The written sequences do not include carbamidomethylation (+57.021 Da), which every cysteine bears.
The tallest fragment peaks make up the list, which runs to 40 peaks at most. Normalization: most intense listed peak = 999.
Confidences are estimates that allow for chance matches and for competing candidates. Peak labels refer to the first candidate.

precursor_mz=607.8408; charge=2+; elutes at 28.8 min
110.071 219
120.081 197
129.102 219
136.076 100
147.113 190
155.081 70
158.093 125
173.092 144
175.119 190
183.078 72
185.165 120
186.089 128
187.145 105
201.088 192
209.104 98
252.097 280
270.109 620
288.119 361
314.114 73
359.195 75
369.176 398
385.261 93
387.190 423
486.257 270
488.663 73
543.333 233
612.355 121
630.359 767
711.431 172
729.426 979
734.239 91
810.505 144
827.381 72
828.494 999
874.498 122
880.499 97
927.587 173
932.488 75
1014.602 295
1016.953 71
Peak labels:
ion	m/z
y(1)-17	158.093
a(2)	173.092
y(1)	175.119
b(2)-18	183.078
b(2)	201.088
b(3)-18	270.109
b(3)	288.119
a(4)	359.195
b(4)-18	369.176
y(3)	385.261
b(4)	387.190
b(5)	486.257
y(5)	543.333
y(6)-18	612.355
y(6)	630.359
y(7)	729.426
y(8)	828.494
y(10)	1014.602
Candidates, best first: {"[Acetyl]-ASSVVVSGTPIR": "99%"}
Modifications: acetylation on the N-terminus
Chemical formula: C52H91N15O18
Precursor mass error: +0.3 ppm
Explained intensity: 69%
Bonds covered: 8 of 11
Organism: Homo sapiens
Neutral mass: 1213.667 Da

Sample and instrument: Sample species: Homo sapiens. The digesting enzyme was trypsin. The data were collected using HCD fragmentation.